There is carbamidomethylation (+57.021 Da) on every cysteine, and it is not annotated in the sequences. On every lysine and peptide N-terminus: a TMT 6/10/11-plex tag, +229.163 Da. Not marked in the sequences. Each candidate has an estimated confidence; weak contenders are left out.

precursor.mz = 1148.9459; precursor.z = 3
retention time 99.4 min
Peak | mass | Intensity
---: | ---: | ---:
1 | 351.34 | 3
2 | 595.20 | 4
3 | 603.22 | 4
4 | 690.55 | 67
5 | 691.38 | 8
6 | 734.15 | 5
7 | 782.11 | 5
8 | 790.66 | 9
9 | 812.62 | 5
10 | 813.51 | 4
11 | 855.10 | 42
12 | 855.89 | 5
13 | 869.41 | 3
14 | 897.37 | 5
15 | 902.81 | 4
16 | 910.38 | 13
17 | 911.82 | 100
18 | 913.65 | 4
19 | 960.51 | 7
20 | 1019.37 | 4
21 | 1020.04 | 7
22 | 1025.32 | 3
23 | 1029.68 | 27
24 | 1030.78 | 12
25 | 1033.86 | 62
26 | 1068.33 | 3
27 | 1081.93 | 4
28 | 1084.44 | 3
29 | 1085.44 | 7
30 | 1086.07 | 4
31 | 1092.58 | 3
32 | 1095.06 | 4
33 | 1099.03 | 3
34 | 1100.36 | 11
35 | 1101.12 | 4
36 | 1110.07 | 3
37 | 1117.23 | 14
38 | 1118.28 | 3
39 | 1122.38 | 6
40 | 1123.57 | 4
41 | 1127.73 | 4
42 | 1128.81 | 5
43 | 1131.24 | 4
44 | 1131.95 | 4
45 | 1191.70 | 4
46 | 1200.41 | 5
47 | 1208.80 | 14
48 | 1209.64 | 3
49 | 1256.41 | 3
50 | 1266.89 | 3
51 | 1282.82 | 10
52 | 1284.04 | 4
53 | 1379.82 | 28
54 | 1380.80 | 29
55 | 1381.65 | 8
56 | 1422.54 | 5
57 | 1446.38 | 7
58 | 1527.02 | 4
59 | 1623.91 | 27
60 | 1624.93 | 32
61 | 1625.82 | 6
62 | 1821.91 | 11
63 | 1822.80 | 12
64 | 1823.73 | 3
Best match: ACPSHQPDISSGLELPFPPGVPTLDNIK
Confidence in the match: 90%
Other contenders: none
PTMs: only the fixed ones
Protein's organism: Homo sapiens
Measured neutral mass: 3443.816 Da
Residues the ladder does not order: A1-Q6, P7-D8, I9-L13, P16-F17, P19-G20, P22-D25, N26-K28
Fragment matches: 911.82 b15++, 690.55 y11++, 1033.86 b17++, 855.10 b14++, 1624.93 y13 M+1, 1380.80 y11 M+1, 1379.82 y11, 1623.91 y13, 1029.68 y7, 1208.80 b21++, 910.38 b6, 1030.78 y7 M+1, 1822.80 b15 M+1, 1821.91 b15, 1282.82 y10, 790.66 b13++, 1122.38 b8, 812.62 y13++, 1128.81 y8, 1123.57 b8 M+1, 603.22 y3

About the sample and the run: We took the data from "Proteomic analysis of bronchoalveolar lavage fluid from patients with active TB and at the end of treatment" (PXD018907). The sample was taken from Homo sapiens. Protein cleavage by trypsin. These are CID spectra acquired on Orbitrap Fusion Lumos. Low-resolution MS/MS; allow 0.5 m/z on fragment masses.